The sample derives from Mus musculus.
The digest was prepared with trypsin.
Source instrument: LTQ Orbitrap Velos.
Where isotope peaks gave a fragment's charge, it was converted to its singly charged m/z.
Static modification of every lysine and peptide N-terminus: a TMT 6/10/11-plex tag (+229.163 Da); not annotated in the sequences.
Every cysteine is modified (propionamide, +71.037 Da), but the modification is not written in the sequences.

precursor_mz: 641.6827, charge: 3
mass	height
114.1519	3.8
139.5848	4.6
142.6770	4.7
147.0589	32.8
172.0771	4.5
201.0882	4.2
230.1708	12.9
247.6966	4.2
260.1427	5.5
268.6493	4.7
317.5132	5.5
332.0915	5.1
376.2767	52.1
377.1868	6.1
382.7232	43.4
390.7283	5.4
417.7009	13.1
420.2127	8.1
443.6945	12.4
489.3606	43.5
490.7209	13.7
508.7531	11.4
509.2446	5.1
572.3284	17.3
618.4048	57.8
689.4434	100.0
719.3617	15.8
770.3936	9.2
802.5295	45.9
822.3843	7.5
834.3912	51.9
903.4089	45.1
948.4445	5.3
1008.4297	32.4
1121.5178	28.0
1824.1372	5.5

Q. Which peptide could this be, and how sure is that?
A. DLNM[Oxidation]DCIIAEIK
Assignment confidence: secure
Other possibilities: none in contention

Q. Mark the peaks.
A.
y1	376.2767
y2	489.3606
y3	618.4048
y4	689.4434
y5	802.5295
b3	572.3284
b4	719.3617
b5	834.3912
b6	1008.4297
b7	1121.5178
b5-CH4SO	770.3936
internal AE	201.0882
tag ion	230.1708

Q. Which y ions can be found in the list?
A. y1, y2, y3, y4 and y5.

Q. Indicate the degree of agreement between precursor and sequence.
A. Since the calculated m/z is 641.6826, the error works out to +0.2 ppm.

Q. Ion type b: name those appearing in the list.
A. b3, b4, b5, b6 and b7.